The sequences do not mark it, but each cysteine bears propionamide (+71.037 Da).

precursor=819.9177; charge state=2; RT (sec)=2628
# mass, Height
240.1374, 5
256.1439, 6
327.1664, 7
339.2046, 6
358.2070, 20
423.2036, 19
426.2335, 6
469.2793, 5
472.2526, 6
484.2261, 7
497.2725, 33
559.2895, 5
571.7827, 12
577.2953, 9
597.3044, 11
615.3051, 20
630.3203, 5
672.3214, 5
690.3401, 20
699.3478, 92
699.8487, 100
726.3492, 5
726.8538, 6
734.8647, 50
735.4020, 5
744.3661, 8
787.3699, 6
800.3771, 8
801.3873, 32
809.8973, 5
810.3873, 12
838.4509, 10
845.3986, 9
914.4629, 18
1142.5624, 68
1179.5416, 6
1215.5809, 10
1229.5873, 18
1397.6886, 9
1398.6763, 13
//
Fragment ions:
358.2070	y3 +PNK
472.2526	y4 +N
559.2895	y5 +S
630.3203	y6 +A
744.3661	y7 +N
801.3873	y8 +G
914.4629	y9 +L
1142.5624	y11 +PM
571.7827	y11^2
1229.5873	y12 +S
615.3051	y12^2
1397.6886	y14 +PA
699.3478	y14^2
734.8647	y15^2 +A
339.2046	b4
497.2725	b6 +AS
838.4509	b9 +PML
726.3492	y7-H2O
690.3401	y14-H2O^2
469.2793	a6
327.1664	internal APAS
484.2261	internal PASPM
597.3044	internal PASPML
699.8487	y14^2 isotope
Peptide: GIAPASPMLGNASNPNK, almost certain
Formula: C69H115N21O23S; Calculated mass: 1637.8195 Da; Mass error: +0.8 ppm; Matched intensity: 81%; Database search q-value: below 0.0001; Protein: MAP/microtubule affinity-regulating kinase 3 (MARK3, P27448); Protein positions: 464-480; Species: Homo sapiens; Residues whose order the peaks leave open: G1-I2, P7-M8, P15-K17

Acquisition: The biological material was derived from Homo sapiens. enzyme=trypsin. Data were collected on timsTOF Pro.